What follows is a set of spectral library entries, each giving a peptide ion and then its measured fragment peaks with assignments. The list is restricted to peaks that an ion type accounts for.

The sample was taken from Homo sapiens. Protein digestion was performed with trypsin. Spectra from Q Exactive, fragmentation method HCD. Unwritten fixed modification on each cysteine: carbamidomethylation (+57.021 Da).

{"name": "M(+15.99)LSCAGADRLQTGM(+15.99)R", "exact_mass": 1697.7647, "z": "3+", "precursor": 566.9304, "mz_values": [175.119,197.128,233.132,261.126,284.160,348.158,407.237,439.238,528.780,545.595,560.779,564.299,596.298,644.313,676.311,687.829,710.822,719.828,744.373,776.369], "intensity_values": [0.316,0.091,0.582,0.230,0.036,0.047,0.079,0.058,0.224,0.061,0.210,0.175,0.180,0.330,0.172,1.000,0.048,0.492,0.163,0.077], "ion": ["y1","b2-CH4SO","a2","b2","b3-CH4SO","b3","y7-CH4SO(2+)","y7(2+)","y10-CH4SO(2+)","prec-CH4SO(3+)","y10(2+)","y11-CH4SO(2+)","y11(2+)","y12-CH4SO(2+)","y12(2+)","y13-CH4SO(2+)","y13-H2O(2+)","y13(2+)","y14-CH4SO(2+)","y14(2+)"]}
Probability correct: 99%

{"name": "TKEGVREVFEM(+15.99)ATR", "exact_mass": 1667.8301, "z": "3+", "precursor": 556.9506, "mz_values": [102.055,120.081,175.119,212.139,230.150,286.139,359.192,430.240,494.238,523.267,535.617,550.946,559.281,623.281,623.829,655.828,688.350,706.352,711.343,720.349,752.399,752.897,770.346,784.396], "intensity_values": [0.087,0.049,0.140,0.053,0.121,0.044,0.049,0.057,0.043,0.094,0.055,0.048,0.043,0.045,0.329,0.312,1.000,0.045,0.084,0.842,0.058,0.062,0.036,0.058], "ion": ["imm. E","imm. F","y1","b2-H2O","b2","internal EGV","b3","y4-CH4SO","y4","y13(3+)","prec-CH4SO(3+)","prec-H2O(3+)","y5-CH4SO","y5","y11-CH4SO(2+)","y11(2+)","y12-CH4SO(2+)","y6-CH4SO","y12-H2O(2+)","y12(2+)","y13-CH4SO(2+)","y13-CH4SO(2+) isotope","y6","y13(2+)"]}
Probability correct: 99%

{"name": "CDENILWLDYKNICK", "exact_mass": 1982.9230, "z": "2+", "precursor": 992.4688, "mz_values": [102.055,129.102,130.086,133.043,136.076,147.113,244.093,245.077,276.065,307.143,359.120,405.107,420.226,472.203,491.154,501.139,502.123,519.150,534.271,604.239,615.207,632.234,662.365,728.291,745.318,825.427,931.393,940.454,1053.539,1222.592,1239.619,1352.709,1465.788], "intensity_values": [0.153,0.655,0.227,0.188,1.000,0.537,0.085,0.109,0.386,0.406,0.098,0.378,0.093,0.097,0.118,0.114,0.131,0.745,0.282,0.241,0.279,0.605,0.190,0.098,0.182,0.449,0.081,0.453,0.579,0.093,0.867,0.673,0.102], "ion": ["imm. E","y1-H2O","y1-NH3","a1","imm. Y","y1","internal EN","internal DE","b2","y2","internal DEN","b3","y3","internal DENI","a4","b4-H2O","b4-NH3","b4","y4","a5","b5-NH3","b5","y5","b6-NH3","b6","y6","b7","y7","y8","y9-NH3","y9","y10","y11"]}
Probability correct: 99%

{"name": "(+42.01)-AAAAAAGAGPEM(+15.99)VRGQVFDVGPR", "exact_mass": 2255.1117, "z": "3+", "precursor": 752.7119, "mz_values": [101.071,102.055,120.081,143.081,175.119,185.092,214.118,228.135,256.129,327.166,398.203,428.261,469.240,526.261,543.286,769.908,798.417,801.905,830.416,833.936,857.424,862.446,865.932,894.445,897.964,929.964,933.484,965.482,968.999,974.504,1001.000], "intensity_values": [0.069,0.089,0.240,0.054,0.085,0.449,0.075,0.097,0.799,1.000,0.674,0.592,0.204,0.223,0.073,0.124,0.402,0.136,0.495,0.212,0.051,0.735,0.148,0.784,0.468,0.510,0.304,0.353,0.165,0.057,0.186], "ion": ["imm. Q","imm. E","imm. F","internal AA","y1","b2","internal AAA","a3","b3","b4","b5","y4","b6","b7","y5","y14-CH4SO(2+)","y15-CH4SO(2+)","y14(2+)","y15(2+)","y16-CH4SO(2+)","b18(2+)","y17-CH4SO(2+)","y16(2+)","y17(2+)","y18-CH4SO(2+)","y18(2+)","y19-CH4SO(2+)","y19(2+)","y20-CH4SO(2+)","y9","y20(2+)"]}
Probability correct: 99%

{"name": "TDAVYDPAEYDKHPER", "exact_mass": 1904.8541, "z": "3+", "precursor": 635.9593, "mz_values": [102.055,110.071,136.076,143.118,169.097,171.112,175.119,189.087,217.082,286.140,288.119,298.140,359.191,387.187,401.214,537.253,538.272,572.772,576.229,621.298,666.368,678.811,704.320,760.342,781.391,809.873,845.392,944.456,1073.497,1144.543,1241.589], "intensity_values": [0.122,0.161,0.152,0.123,0.075,0.052,0.202,0.138,0.557,0.062,0.510,0.076,0.057,0.056,0.268,0.053,0.155,0.055,0.106,1.000,0.174,0.141,0.050,0.260,0.076,0.072,0.097,0.143,0.120,0.074,0.227], "ion": ["imm. E","imm. H","imm. Y","internal AV-CO","internal PA","internal AV","y1","a2","b2","internal DAV","b3","internal PAE","a4","b4","y3","y8(2+)","y4","y9(2+)","internal PAEYD","y10(2+)","y5","y11(2+)","internal PAEYDK","y12(2+)","y6","y13(2+)","y14(2+)","y7","y8","y9","y10"]}
Probability correct: 99%

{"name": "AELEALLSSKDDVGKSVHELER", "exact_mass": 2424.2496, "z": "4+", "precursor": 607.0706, "mz_values": [102.055,110.071,157.133,173.092,175.119,185.128,186.124,201.087,201.123,215.139,243.134,296.161,314.171,342.177,417.245,425.203,427.254,435.227,527.785,546.287,562.619,577.319,600.314,634.834,638.008,661.687,683.346,692.345,704.701,742.396,756.392,764.405,782.414,799.909,834.420,843.425,869.447,890.965,899.967,956.508,992.028,997.537,1054.562,1056.555,1153.632,1268.658,1383.689], "intensity_values": [0.311,0.052,0.136,0.934,0.180,0.105,0.056,1.000,0.112,0.302,0.371,0.052,0.543,0.140,0.091,0.068,0.110,0.082,0.134,0.183,0.196,0.191,0.266,0.076,0.198,0.366,0.323,0.141,0.261,0.319,0.121,0.063,0.129,0.271,0.079,0.818,0.378,0.060,0.608,0.186,0.231,0.066,0.215,0.083,0.092,0.055,0.059], "ion": ["imm. E","imm. H","internal AL-CO","a2","y1","internal AL","internal GK","b2","internal LS","internal EL-CO","internal EL","b3-H2O","b3","y5(2+)","y3","b4-H2O","internal LEAL","y7(2+)","y9(2+)","y4","y15(3+)","y10(2+)","y16(3+)","y11(2+)","y17(3+)","y18(3+)","y5","y12(2+)","y19(3+)","y20(3+)","y13(2+)","y6-H2O","y6","y14(2+)","y15-H2O(2+)","y15(2+)","y7","y16-H2O(2+)","y16(2+)","y17(2+)","y18(2+)","y8","y9","y19(2+)","y10","y11","y12"]}
Probability correct: 99%